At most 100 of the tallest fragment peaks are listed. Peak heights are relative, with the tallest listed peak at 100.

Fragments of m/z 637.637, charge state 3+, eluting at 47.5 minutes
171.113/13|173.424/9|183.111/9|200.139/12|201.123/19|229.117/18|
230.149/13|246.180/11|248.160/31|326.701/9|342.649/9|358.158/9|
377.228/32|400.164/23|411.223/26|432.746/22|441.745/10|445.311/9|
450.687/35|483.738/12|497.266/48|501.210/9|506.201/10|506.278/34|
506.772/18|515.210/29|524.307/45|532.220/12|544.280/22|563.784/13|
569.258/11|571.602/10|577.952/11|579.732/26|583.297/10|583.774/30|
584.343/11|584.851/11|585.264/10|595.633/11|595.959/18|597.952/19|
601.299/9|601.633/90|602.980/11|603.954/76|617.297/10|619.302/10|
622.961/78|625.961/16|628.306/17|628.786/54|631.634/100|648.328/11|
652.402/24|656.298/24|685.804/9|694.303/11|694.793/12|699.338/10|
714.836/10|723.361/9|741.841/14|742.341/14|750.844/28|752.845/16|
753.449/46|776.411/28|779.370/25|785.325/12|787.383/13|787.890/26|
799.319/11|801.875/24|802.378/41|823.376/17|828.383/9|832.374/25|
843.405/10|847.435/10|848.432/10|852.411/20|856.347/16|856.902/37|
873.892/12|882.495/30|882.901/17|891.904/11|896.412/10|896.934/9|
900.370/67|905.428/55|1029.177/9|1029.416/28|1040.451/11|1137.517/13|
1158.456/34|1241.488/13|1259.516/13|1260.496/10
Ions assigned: 171.113 is a2 | 230.149 is y2-H2O | 248.160 is y2 | 326.701 is y5^2+ | 377.228 is y6^2+ | 411.223 is y3 | 432.746 is y7-H2O^2+ | 441.745 is y7^2+ | 450.687 is b8^2+ | 497.266 is y8-H2O^2+ | 506.201 is b9-H2O^2+ | 515.210 is b9^2+ | 524.307 is y4 | 563.784 is y9^2+ | 571.602 is y14^3+ | 579.732 is b10^2+ | 603.954 is y15^3+ | 619.302 is y10-H2O^2+ | 628.306 is y10^2+ | 631.634 is prec-H2O^3+ | 652.402 is y5 | 656.298 is b6 | 694.303 is b12^2+ | 741.841 is b13-H2O^2+ | 742.341 is b13-H2O^2+ 13C | 750.844 is b13^2+ | 753.449 is y6 | 823.376 is b14-H2O^2+ | 828.383 is y13^2+ | 832.374 is b14^2+ | 856.902 is y14^2+ | 873.892 is b15-H2O^2+ | 882.495 is y7 | 882.901 is b15^2+ | 900.370 is b8 | 905.428 is y15^2+ | 1029.416 is b9 | 1158.456 is b10 | 1241.488 is b11-H2O
Proposed sequence: TPGREDEDEETKLYTK (0.99)
Molecular formula: C80H127N21O33 | Bonds covered: 13 of 15 | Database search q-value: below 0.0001 | Source protein: Glucose PTS transporter subunit IIA (WMQ36_09650, A0ABV1D808) | Residues: 427-442 | Organism: Enterocloster hominis | Precursor neutral mass: 1909.889 Da | Stretches of unproven order: R4-D6

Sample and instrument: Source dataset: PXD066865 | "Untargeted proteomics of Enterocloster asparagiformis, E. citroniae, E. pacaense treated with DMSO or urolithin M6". Sample details: material: cell lysate; treatment: vehicle (DMSO); time: 4 h. Proteins were proteolysed with trypsin. Recorded on Orbitrap Fusion.